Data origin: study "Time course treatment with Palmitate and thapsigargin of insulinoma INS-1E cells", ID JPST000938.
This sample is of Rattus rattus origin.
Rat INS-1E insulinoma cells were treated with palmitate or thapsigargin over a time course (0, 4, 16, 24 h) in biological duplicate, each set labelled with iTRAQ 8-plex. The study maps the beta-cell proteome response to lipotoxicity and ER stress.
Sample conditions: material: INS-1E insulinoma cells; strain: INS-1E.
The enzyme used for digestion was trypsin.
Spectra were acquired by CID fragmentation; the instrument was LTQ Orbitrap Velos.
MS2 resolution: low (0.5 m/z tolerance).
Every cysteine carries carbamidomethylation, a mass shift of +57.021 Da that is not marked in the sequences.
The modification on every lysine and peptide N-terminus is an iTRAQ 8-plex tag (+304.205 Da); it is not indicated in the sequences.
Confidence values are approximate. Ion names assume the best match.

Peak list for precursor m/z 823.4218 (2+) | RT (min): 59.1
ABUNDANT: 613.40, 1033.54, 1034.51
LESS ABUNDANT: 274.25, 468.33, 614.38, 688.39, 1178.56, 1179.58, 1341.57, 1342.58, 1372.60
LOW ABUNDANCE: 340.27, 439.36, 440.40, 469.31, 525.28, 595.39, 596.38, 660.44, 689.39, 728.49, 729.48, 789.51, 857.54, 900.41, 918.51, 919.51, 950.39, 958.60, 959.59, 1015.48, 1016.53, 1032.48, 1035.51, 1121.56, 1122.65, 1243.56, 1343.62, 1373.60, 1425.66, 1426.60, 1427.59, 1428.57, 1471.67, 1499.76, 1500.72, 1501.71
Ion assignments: 274.25 is y2 +VR | 613.40 is y5 +PLE | 728.49 is y6 +D | 958.60 is y8 +TE | 1121.56 is y9 +Y | 1178.56 is y10 +G | 468.33 is b1 +Y | 525.28 is b2 +G | 688.39 is b3 +Y | 918.51 is b5 +TE | 1033.54 is b6 +D | 1372.60 is b9 +PLE | 595.39 is y5-H2O | 596.38 is y5-NH3 | 1015.48 is b6-H2O | 440.40 is a1 | 660.44 is a3 | 469.31 is b1 13C | 614.38 is y5 13C | 689.39 is b3 13C | 729.48 is y6 13C | 919.51 is b5 13C | 959.59 is y8 13C | 1034.51 is b6 13C | 1122.65 is y9 13C | 1179.58 is y10 13C | 1373.60 is b9 13C
Peptide: YGYTEDPLEVR
Confidence: 0.99
Molecular formula: C67[13C]7H112N17[15N]O24
Precursor error: -0.7 ppm
Share of listed intensity explained: 84%
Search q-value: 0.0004
Stretches of unproven order: T4-E5, P7-E9, V10-R11